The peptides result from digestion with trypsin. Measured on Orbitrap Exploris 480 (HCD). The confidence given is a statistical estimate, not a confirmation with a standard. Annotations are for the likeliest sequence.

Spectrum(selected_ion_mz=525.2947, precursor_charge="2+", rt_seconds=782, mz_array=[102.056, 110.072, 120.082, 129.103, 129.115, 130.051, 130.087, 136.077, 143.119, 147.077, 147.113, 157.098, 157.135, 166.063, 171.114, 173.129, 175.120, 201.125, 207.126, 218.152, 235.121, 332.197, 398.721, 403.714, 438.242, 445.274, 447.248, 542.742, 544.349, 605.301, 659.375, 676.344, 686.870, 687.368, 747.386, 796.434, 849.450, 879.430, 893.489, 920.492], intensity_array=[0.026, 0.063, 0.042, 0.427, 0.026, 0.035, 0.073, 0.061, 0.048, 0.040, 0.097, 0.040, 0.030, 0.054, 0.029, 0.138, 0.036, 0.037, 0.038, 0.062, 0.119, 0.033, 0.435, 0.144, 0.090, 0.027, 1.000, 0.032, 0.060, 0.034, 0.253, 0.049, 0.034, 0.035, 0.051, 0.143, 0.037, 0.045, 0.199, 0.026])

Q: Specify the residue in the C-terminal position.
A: Residue: lysine (K).

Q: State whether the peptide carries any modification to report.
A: Nope.

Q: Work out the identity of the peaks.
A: 447.25 = y8²⁺; 398.72 = y7²⁺; 129.10 = a2; 659.38 = y6; 893.49 = y8; 796.43 = y7; 235.12 = int(PH); 147.11 = y1; 438.24 = y8-H2O²⁺; 130.09 = y1-NH3; 110.07 = H immonium; 218.15 = y2; 544.35 = y5; 676.34 = int(PHDVLN); 157.10 = b2; 207.13 = int(PH-CO); 201.13 = y2-NH3; 605.30 = b6; 332.20 = y3; 445.27 = y4

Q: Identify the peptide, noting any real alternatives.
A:
1. GVPHDVLNAK, 99%

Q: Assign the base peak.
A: m/z 447.248, ion y8²⁺, the last 8 residues (PHDVLNAK), charge 2+.

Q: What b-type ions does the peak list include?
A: b2 and b6.

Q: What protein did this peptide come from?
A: Protein translocase subunit SecA (secA, A0A4P6HRF0, Solidesulfovibrio carbinolicus), residues 455 to 464.